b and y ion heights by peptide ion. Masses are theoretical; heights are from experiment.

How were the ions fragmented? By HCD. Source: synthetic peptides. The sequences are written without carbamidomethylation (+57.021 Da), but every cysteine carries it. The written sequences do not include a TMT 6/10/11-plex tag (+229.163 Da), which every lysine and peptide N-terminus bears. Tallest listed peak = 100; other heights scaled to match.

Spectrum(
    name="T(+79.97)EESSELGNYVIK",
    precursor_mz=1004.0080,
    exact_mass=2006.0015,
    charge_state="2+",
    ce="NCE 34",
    peaks=[(376.276,100,"y1"),(489.360,64,"y2"),(922.556,34,"y6"),(588.428,25,"y3"),(1035.640,22,"y7"),(411.184,21,"b1"),(751.492,20,"y4"),(669.269,14,"b3"),(1596.832,12,"y12"),(1338.747,11,"y10"),(865.534,10,"y5"),(540.227,9,"b2"),(1085.460,7,"b7"),(1251.715,7,"y9"),(1256.525,7,"b9"),(1164.683,6,"y8"),(1467.789,5,"y11"),(756.301,4,"b4")]
)

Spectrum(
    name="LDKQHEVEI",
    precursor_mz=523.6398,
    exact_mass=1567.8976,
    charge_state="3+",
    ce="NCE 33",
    peaks=[(605.353,100,"b6^2"),(540.832,82,"b5^2"),(472.302,75,"b4^2"),(654.887,36,"b7^2"),(719.409,23,"b8^2"),(132.102,7,"y1"),(261.145,7,"y2"),(408.273,7,"b3^2"),(360.213,2,"y3")]
)

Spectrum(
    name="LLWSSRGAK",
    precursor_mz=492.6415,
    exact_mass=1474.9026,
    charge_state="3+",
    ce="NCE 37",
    peaks=[(504.334,100,"y3"),(456.338,68,"b2"),(376.276,61,"y1"),(343.254,54,"b1"),(567.335,46,"y8^2"),(642.418,39,"b3"),(447.313,29,"y2"),(729.450,27,"b4"),(486.795,17,"b6^2"),(510.793,17,"y7^2"),(417.753,10,"y6^2"),(816.482,10,"b5"),(1020.579,10,"y7"),(374.237,7,"y5^2")]
)

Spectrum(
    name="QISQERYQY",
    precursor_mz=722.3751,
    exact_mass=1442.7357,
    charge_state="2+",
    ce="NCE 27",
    peaks=[(1086.521,100,"y8"),(973.437,64,"y7"),(358.229,62,"b1"),(631.838,54,"b8^2"),(486.277,49,"b6^2"),(471.313,41,"b2"),(815.446,39,"b5"),(629.304,30,"y4"),(686.403,28,"b4"),(558.345,13,"b3"),(567.809,13,"b7^2"),(310.140,11,"y2"),(758.347,8,"y5")]
)

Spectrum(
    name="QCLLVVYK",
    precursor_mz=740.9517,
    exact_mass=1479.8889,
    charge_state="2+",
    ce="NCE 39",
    peaks=[(744.428,100,"b4"),(539.339,85,"y2"),(358.229,80,"b1"),(631.344,77,"b3"),(376.276,74,"y1"),(518.259,73,"b2"),(843.496,67,"b5"),(638.407,66,"y3"),(737.476,42,"y4"),(942.564,30,"b6"),(850.560,21,"y5"),(1123.675,11,"y7"),(963.644,8,"y6"),(1105.628,6,"b7")]
)

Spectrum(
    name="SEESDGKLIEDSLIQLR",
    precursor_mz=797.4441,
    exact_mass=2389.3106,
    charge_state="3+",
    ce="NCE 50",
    peaks=[(175.119,100,"y1"),(729.462,57,"y6"),(777.346,52,"b5"),(596.317,38,"b7^2"),(317.202,37,"b1"),(446.245,35,"b2"),(575.287,29,"b3"),(652.859,17,"b8^2"),(831.435,17,"b11^2"),(288.203,15,"y2"),(662.319,15,"b4"),(834.368,13,"b6"),(844.489,13,"y7"),(365.235,12,"y6^2"),(973.531,12,"y8"),(416.262,10,"y3"),(529.346,8,"y4"),(642.430,8,"y5"),(1086.615,7,"y9"),(709.401,5,"b9^2"),(874.951,5,"b12^2"),(1199.699,5,"y10")]
)

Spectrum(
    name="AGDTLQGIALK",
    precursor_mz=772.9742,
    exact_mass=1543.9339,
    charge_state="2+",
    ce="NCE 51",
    peaks=[(473.256,100,"b3"),(574.303,32,"b4"),(301.207,20,"b1"),(376.276,19,"y1"),(358.229,11,"b2"),(687.387,11,"b5"),(815.446,9,"b6"),(872.468,8,"b7"),(489.360,7,"y2"),(560.397,6,"y3"),(730.502,1,"y5")]
)

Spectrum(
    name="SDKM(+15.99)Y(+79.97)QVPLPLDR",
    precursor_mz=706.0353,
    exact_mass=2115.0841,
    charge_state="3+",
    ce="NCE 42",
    peaks=[(175.119,100,"y1"),(710.420,67,"y6"),(432.229,44,"b2"),(500.283,41,"y4"),(654.309,12,"b6^2"),(395.247,11,"b3^2"),(809.488,11,"y7"),(290.146,8,"y2"),(317.202,7,"b1"),(703.843,7,"b7^2"),(590.280,5,"b5^2"),(937.547,5,"y8"),(1180.576,5,"y9"),(403.230,4,"y3"),(468.765,4,"b4^2"),(469.277,2,"y8^2"),(808.912,2,"b9^2")]
)

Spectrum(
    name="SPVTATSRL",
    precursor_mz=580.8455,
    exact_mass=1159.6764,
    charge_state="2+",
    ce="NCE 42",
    peaks=[(317.202,100,"b1"),(844.489,68,"y8"),(614.371,43,"b4"),(513.323,40,"b3"),(685.408,39,"b5"),(515.298,29,"b8^2"),(648.367,18,"y6"),(786.456,16,"b6"),(873.488,11,"b7"),(476.283,10,"y4"),(288.203,9,"y2"),(375.235,9,"y3"),(547.320,9,"y5"),(747.436,9,"y7"),(132.102,5,"y1"),(414.255,4,"b2")]
)

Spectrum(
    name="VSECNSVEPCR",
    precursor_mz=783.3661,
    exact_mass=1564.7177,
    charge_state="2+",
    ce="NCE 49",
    peaks=[(432.202,100,"y3"),(175.119,83,"y1"),(329.239,50,"b1"),(545.313,34,"b3"),(416.271,29,"b2"),(819.387,25,"b5"),(705.344,21,"b4"),(906.419,19,"b6"),(335.150,7,"y2"),(561.245,6,"y4"),(747.345,5,"y6"),(861.388,5,"y7"),(1021.419,5,"y8"),(660.313,4,"y5"),(1237.494,4,"y10"),(1005.487,3,"b7"),(1134.530,1,"b8"),(1150.462,1,"y9"),(1391.613,1,"b10")]
)